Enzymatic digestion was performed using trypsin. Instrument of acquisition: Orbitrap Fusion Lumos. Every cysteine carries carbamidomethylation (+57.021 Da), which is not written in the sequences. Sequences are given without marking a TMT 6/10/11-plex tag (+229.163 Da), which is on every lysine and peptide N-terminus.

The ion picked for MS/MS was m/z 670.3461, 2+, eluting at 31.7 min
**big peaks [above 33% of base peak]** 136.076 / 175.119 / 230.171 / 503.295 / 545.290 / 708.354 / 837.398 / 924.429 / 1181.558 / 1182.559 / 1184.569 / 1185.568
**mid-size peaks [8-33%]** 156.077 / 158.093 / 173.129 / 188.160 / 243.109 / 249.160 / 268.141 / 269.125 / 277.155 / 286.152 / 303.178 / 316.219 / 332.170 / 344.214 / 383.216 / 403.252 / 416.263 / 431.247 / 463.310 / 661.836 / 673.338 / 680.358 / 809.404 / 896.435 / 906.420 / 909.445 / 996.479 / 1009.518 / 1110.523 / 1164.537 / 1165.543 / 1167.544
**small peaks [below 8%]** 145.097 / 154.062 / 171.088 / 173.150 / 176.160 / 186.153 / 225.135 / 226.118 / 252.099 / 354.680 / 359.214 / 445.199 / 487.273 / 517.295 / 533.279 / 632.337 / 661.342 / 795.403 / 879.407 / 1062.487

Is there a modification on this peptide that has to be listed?
Negative.

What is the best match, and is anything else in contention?
1) NSNYESIQR [0.99]

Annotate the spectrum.
175.119 y1, 230.171 tag ion, 136.076 imm Y, 837.398 b5, 924.429 b6, 545.290 b3, 708.354 b4, 503.295 y4, 344.214 b1, 286.152 y2-NH3, 906.420 b6-H2O, 680.358 a4, 996.479 y8, 158.093 y1-NH3, 316.219 a1, 431.247 b2, 661.836 precursor-NH3(2+), 809.404 a5, 896.435 a6, 303.178 y2, 403.252 a2, 909.445 y7, 416.263 y3, 632.337 y5, 795.403 y6, 661.342 precursor-H2O(2+), 517.295 a3

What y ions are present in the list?
y1, y2, y3, y4, y5, y6, y7 and y8.